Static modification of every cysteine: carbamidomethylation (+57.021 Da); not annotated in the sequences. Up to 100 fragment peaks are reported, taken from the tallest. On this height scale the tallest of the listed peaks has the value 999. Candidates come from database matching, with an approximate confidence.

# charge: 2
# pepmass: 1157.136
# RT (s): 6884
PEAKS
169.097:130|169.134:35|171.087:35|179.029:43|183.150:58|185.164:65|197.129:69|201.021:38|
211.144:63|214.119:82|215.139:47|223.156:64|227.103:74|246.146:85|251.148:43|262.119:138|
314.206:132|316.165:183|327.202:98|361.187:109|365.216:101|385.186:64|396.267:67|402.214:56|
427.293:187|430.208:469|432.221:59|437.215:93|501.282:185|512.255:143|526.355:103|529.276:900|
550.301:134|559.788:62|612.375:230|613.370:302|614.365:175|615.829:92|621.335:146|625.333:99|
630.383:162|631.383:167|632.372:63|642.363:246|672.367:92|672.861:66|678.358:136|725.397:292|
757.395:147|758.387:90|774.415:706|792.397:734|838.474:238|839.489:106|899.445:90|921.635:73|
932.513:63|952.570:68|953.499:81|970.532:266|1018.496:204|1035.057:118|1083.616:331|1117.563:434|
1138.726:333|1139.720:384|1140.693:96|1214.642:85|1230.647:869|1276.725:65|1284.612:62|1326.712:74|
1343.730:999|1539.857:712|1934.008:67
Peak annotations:
  246.146 y2
  774.415 y7
  970.532 y9
  1083.616 y10
  251.148 b2
  437.215 b4
  550.301 b5
  621.335 b6
  678.358 b7
  792.397 b8
  1018.496 b10
  1117.563 b11
  1230.647 b12
  615.829 b12++
  1343.730 b13
  672.367 b13++
  1539.857 b15
  327.202 y3-H2O
  757.395 y7-NH3
  953.499 y9-NH3
  1326.712 b13-NH3
  223.156 a2
  169.097 internal-PA
  169.134 internal-PV-CO
  183.150 internal-LP-CO
  197.129 internal-PV
  211.144 internal-LP
  214.119 internal-NV
  227.103 internal-PE
  262.119 internal-FN
  316.165 internal-PAF
  361.187 internal-FNV
  365.216 internal-PVPA
  430.208 internal-PAFN
  432.221 internal-AFNV
  529.276 internal-PAFNV
  642.363 internal-PAFNVI
Possible sequences:
- HIADLAGNPEVILPVPAFNVIN	99%
Modified residues: none
Molecular formula: C107H169N27O30
Theoretical neutral mass: 2312.2529 Da
Intensity explained: 66%
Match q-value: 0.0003
Peptide ends: one end was not made by the enzyme

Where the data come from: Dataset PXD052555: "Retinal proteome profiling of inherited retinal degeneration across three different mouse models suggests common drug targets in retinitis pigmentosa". In terms of species, the sample is from Mus musculus. Protease: trypsin. Spectra were acquired by HCD fragmentation; the instrument was Q Exactive.